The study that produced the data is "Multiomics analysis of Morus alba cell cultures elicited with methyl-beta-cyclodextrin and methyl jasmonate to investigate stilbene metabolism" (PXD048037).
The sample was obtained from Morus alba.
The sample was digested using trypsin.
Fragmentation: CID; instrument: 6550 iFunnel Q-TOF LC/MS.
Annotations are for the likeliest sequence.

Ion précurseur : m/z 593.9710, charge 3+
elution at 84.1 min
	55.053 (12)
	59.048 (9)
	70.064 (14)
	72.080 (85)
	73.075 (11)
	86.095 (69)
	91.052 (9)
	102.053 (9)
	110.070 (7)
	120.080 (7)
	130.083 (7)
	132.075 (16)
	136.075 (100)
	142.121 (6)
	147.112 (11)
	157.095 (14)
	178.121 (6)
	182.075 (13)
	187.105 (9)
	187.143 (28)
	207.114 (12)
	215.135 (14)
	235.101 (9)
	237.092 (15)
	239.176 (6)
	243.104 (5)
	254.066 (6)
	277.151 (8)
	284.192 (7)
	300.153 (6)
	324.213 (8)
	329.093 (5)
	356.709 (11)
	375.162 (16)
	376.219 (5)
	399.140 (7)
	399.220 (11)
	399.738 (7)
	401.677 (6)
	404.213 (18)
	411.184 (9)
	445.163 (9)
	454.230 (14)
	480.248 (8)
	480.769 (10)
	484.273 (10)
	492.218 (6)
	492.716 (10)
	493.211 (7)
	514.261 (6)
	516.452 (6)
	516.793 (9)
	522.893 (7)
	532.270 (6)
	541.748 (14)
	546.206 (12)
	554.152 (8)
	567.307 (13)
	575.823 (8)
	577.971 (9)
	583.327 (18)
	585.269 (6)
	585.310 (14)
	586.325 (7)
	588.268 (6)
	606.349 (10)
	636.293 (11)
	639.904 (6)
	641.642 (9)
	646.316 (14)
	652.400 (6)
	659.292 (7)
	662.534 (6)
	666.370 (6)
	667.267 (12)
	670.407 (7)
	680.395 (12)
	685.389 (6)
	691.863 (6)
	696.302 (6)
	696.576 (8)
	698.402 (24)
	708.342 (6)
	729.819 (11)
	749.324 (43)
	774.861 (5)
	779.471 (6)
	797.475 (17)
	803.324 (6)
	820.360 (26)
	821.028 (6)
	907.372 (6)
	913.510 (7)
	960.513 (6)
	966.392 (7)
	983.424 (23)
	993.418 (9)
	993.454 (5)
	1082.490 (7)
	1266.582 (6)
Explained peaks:
* 147.112 = y1
* 404.213 = y4
* 532.270 = y5
* 646.316 = y6
* 749.324 = y7
* 375.162 = y7^2+
* 820.360 = y8
* 983.424 = y9
* 492.218 = y9^2+
* 1082.490 = y10
* 541.748 = y10^2+
* 698.402 = b7
* 797.475 = b8
* 514.261 = y5-H2O
* 803.324 = y8-NH3
* 401.677 = y8-H2O^2+
* 966.392 = y9-NH3
* 774.861 = y15-NH3^2+
* 567.307 = b6-H2O
* 680.395 = b7-H2O
* 779.471 = b8-H2O
* 187.143 = a2
* 670.407 = a7
* 300.153 = int(LAD)
* 376.219 = int(LVY)
* 399.220 = int(DALV)
* 72.080 = V immonium
* 86.095 = L/I immonium
* 136.075 = Y immonium
Matches:
#1 LTLADALVYACNQGAEK - 99%
Theoretical neutral mass: 1778.8873 Da
Precursor error: +2.2 ppm
Share of listed intensity explained: 49%
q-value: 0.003
From protein: Leucine aminopeptidase 3 (L484_002874, W9RX96)
Position in protein: 438-454
Stretches of unproven order: L1-L7, G14-E16